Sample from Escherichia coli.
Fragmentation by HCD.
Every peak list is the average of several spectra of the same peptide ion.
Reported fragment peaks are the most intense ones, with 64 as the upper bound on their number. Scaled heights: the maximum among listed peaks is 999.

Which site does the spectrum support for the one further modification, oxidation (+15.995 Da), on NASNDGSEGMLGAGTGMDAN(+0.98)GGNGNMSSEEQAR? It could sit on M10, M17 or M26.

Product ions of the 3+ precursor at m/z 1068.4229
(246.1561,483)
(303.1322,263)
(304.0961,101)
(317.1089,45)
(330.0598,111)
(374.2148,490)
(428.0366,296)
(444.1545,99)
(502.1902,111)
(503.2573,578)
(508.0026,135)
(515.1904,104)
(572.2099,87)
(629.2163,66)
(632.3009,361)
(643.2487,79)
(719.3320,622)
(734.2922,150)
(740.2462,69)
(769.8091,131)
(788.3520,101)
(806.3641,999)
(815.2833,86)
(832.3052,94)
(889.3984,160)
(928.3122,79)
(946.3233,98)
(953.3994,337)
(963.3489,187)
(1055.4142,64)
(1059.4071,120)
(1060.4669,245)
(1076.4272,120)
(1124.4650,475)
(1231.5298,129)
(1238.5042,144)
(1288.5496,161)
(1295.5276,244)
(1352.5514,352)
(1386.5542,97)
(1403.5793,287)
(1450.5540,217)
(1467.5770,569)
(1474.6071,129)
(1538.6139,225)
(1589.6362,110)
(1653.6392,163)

Site = M26; peptide = NASNDGSEGMLGAGTGMDAN(+0.98)GGNGNM(+15.99)SSEEQAR. y(10) at 1124.4650, y(13) at 1352.5514 and y(14) at 1467.5770: consistent with M26, not with M17. Fits M26, not M10: y(10) at 1124.4650, y(13) at 1352.5514 and y(14) at 1467.5770.

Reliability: almost certain
Labelled peaks: 246.1561 -> y(2) | 374.2148 -> y(3) | 503.2573 -> y(4) | 632.3009 -> y(5) | 719.3320 -> y(6) | 806.3641 -> y(7) | 953.3994 -> y(8) | 1124.4650 -> y(10) | 1238.5042 -> y(11) | 1295.5276 -> y(12) | 1352.5514 -> y(13) | 1467.5770 -> y(14) | 734.2922 -> y(14)++ | 1538.6139 -> y(15) | 769.8091 -> y(15)++ | 1653.6392 -> y(16) | 502.1902 -> b(5) | 832.3052 -> b(9) | 963.3489 -> b(10) | 1076.4272 -> b(11) | 788.3520 -> y(7)-H2O | 889.3984 -> y(8)-CH4SO | 1060.4669 -> y(10)-CH4SO | 1231.5298 -> y(12)-CH4SO | 1288.5496 -> y(13)-CH4SO | 1403.5793 -> y(14)-CH4SO | 1450.5540 -> y(14)-NH3 | 1474.6071 -> y(15)-CH4SO | 1589.6362 -> y(16)-CH4SO | 1055.4142 -> y(22)-H2O++ | 629.2163 -> b(7)-NH3 | 815.2833 -> b(9)-NH3 | 946.3233 -> b(10)-NH3 | 1059.4071 -> b(11)-NH3 | 304.0961 -> int(GMD) | 317.1089 -> int(SND)